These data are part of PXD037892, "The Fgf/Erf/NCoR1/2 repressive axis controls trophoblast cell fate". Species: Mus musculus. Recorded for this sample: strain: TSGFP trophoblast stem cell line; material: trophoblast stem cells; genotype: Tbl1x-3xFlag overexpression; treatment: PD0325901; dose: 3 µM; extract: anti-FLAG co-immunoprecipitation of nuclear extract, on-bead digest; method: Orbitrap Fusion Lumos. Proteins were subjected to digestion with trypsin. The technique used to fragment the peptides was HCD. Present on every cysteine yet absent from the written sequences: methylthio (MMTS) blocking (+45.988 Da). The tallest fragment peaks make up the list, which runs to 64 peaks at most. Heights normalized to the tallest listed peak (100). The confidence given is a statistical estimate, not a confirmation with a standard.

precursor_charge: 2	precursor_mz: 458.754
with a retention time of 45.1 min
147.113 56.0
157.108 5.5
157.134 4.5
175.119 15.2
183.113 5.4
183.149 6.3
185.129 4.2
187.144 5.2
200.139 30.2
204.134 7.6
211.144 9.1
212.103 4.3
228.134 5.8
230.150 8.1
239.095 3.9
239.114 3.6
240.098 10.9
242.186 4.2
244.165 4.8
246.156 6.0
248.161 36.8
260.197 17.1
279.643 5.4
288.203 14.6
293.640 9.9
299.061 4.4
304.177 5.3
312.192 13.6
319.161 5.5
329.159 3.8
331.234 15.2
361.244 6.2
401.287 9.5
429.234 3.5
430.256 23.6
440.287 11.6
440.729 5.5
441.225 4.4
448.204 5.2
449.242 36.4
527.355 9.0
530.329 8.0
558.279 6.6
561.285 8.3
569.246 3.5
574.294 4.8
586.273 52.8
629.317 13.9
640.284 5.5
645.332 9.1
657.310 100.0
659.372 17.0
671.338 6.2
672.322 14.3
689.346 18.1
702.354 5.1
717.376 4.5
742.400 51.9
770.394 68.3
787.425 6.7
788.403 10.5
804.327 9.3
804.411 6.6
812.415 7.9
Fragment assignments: 147.11 -> y1 +K, 260.20 -> y2 +L, 331.23 -> y3 +A, 586.27 -> b4, 293.64 -> b4++, 657.31 -> b5 +A, 329.16 -> b5++, 770.39 -> b6 +L, 242.19 -> y2-H2O, 569.25 -> b4-NH3, 640.28 -> b5-NH3, 429.23 -> a3, 558.28 -> a4, 629.32 -> a5, 742.40 -> a6, 157.13 -> int(AL-CO), 185.13 -> int(AL)
Best hit: RNWEALK (medium, 70%)
Neutral mass: 915.493 Da